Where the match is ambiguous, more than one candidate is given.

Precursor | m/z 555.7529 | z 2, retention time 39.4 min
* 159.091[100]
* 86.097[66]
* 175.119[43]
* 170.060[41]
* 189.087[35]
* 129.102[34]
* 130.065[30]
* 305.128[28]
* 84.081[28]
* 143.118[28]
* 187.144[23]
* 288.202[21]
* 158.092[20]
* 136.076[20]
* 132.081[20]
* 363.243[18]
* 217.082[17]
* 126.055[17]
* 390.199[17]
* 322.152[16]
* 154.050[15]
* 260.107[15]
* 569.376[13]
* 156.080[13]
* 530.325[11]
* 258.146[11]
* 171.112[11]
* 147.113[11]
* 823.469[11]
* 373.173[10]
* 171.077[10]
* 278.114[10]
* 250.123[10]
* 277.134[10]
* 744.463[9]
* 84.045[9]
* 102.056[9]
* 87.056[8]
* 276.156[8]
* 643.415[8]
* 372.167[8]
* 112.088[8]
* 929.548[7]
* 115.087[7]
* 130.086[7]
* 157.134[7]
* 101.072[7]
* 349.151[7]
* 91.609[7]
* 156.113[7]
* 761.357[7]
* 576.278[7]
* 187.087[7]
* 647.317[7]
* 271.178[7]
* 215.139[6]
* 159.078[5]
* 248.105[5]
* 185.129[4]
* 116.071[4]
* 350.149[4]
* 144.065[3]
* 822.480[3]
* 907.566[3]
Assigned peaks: 147.113 is y(1) +K | 276.156 is y(2) +E | 390.199 is y(3) +N | 576.278 is y(4) +W | 647.317 is y(5) +A | 761.357 is y(6) +N | 350.149 is b(2) +WY | 129.102 is y(1)-H2O | 130.086 is y(1)-NH3 | 258.146 is y(2)-H2O | 373.173 is y(3)-NH3 | 322.152 is a(2) | 349.151 is internal YNA | 372.167 is internal NAW | 84.045 is E-H2O immonium | 84.081 is K-NH3 immonium | 87.056 is N immonium | 102.056 is E immonium | 136.076 is Y immonium | 159.091 is W immonium
Peptide: WYNAWNEK
Chance of being right: 99%
Other candidates: none in contention
Calculated mass: 1109.4930 Da
Bonds covered: 6 of 7
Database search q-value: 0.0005
Protein: C-X-C motif chemokine 14 (CXCL14, O95715)
Position in protein: 98-105
Organism: Homo sapiens

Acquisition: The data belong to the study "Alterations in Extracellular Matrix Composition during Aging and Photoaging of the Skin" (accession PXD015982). Sampled organism(s): Homo sapiens. Sample conditions: material: skin, inner arm (sun-protected). Digest: trypsin. Note that the instrument was LTQ Orbitrap Velos.